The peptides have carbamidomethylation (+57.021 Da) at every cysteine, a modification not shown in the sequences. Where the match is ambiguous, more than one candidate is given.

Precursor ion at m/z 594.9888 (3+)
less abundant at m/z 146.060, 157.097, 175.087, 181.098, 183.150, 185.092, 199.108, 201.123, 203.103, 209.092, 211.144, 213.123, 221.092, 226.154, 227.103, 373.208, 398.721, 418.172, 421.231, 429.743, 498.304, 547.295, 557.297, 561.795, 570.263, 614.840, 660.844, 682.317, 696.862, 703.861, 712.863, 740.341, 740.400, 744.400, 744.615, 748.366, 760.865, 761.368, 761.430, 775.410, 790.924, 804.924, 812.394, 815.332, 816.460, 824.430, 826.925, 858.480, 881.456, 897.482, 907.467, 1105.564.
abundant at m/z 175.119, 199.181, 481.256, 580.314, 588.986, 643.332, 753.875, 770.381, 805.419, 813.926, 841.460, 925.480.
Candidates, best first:
* ILDRYYTPTISRER, probability 99%
Theoretical neutral mass: 1781.9424 Da | Error: +1.2 ppm | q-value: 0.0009 | Source protein: Proteasome subunit beta type-2 (Psmb2, Q9R1P3) | Position in protein: 142-155 | Precursor neutral mass: 1781.945 Da | Order taken from the database: L2-D3, T9-I10, S11-R12
Marked peaks: 175.119 y1+, 181.098 internal TP-H2O, 199.108 internal TP, 199.181 a2+, 201.123 internal IS, 421.231 y7-NH3++, 429.743 y7++, 481.256 y11+++, 498.304 b4+, 547.295 y4+, 557.297 y13+++, 561.795 y9++, 588.986 p-H2O+++, 643.332 y10++, 712.863 y11-NH3++, 740.400 b12++, 744.400 y6-NH3+, 761.430 y6+, 770.381 y12-NH3++, 804.924 b13++, 824.430 b6+, 826.925 y13-NH3++, 841.460 y7-NH3+, 858.480 y7+, 897.482 a7+, 907.467 b7-H2O+, 925.480 b7+, 1105.564 b9-H2O+

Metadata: Digestion enzyme: none used. The mass spectrometer was Q Exactive.